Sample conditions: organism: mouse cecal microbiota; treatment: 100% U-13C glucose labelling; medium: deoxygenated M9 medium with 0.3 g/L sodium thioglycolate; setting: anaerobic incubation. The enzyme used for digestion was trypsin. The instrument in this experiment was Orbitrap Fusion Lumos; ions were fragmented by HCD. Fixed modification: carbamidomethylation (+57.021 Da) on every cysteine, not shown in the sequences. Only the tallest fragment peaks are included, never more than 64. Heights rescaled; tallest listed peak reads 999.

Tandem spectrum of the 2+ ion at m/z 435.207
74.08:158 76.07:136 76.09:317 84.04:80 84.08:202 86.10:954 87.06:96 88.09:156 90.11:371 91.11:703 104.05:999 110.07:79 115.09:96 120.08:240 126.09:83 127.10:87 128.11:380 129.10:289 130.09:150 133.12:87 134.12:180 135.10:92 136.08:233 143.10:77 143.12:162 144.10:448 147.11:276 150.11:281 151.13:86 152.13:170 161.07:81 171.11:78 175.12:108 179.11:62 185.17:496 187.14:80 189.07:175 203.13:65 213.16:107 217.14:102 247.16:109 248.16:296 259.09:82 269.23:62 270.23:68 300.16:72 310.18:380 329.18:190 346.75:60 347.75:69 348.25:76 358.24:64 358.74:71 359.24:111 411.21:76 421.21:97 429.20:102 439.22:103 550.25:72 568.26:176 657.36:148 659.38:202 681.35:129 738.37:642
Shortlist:
#1 MGLEEYK (confidence 0.99)
Chemical formula: C38H60N8O13S; Share of listed intensity explained: 42%; Bond coverage: 6 of 6; Precursor neutral mass: 868.399 Da
Annotation:
  84.04 imm. E-H2O
  84.08 imm. K-NH3
  86.10 imm. L/I
  104.05 imm. M
  129.10 y1-H2O
  130.09 y1-NH3
  136.08 imm. Y
  147.11 y1
  161.07 a2
  189.07 b2
  300.16 GLE internal
  310.18 y2
  421.21 y3-H2O
  429.20 GLEE internal
  439.22 y3
  550.25 y4-H2O
  568.26 y4
  681.35 y5
  738.37 y6